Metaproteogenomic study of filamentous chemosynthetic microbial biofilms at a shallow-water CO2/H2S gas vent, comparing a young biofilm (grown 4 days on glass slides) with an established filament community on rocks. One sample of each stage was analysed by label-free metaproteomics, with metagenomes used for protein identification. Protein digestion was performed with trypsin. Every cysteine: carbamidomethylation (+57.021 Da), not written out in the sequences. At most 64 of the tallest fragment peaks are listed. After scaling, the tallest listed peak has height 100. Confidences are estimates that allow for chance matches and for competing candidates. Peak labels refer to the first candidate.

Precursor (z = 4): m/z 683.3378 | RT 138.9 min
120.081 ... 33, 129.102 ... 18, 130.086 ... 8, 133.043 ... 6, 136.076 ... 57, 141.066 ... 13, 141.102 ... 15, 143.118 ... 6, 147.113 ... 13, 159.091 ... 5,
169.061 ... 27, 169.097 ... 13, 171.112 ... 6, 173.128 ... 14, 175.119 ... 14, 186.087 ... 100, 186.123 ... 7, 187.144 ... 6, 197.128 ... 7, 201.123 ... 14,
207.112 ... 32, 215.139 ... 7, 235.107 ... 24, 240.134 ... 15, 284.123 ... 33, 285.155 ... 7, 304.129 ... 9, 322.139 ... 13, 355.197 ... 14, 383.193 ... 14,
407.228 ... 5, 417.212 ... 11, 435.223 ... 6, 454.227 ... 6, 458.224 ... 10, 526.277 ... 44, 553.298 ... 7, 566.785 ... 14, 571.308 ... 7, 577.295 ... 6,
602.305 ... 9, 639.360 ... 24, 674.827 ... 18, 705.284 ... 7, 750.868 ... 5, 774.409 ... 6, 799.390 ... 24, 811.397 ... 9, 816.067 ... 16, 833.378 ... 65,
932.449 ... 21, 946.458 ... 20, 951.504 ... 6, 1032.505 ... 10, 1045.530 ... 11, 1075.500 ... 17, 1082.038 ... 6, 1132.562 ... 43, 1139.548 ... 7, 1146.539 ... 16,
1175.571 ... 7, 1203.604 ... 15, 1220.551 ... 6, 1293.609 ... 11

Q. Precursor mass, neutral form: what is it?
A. Neutral mass: 2729.322 Da; formula: (m/z − 1.00728) × 4.

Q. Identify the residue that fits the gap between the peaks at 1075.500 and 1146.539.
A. Gap 71.039: alanine (A), residue mass 71.037.

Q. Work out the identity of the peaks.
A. 186.087 -> b2; 526.277 -> y4; 120.081 -> Imm-F; 284.123 -> PAD internal; 169.061 -> b2-17; 639.360 -> y5; 799.390 -> y6; 946.458 -> y7; 1075.500 -> y8; 816.067 -> y21^3+; 1146.539 -> y9; 383.193 -> VPAD internal; 175.119 -> y1; 1293.609 -> y10; 1032.505 -> y17^2+; 285.155 -> b3; 1139.548 -> y19^2+; 1082.038 -> y18^2+; 133.043 -> Imm-C(cam); 454.227 -> PADVA internal

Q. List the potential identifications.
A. ANVPADVAEKDKAQFAEFCIGFFR
Est. probability: 99%

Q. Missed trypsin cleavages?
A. Missed cleavages: 2; C-terminal to K10 and K12.

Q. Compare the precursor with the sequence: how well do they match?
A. By calculation the m/z is 683.3391, which means an error of -1.9 ppm.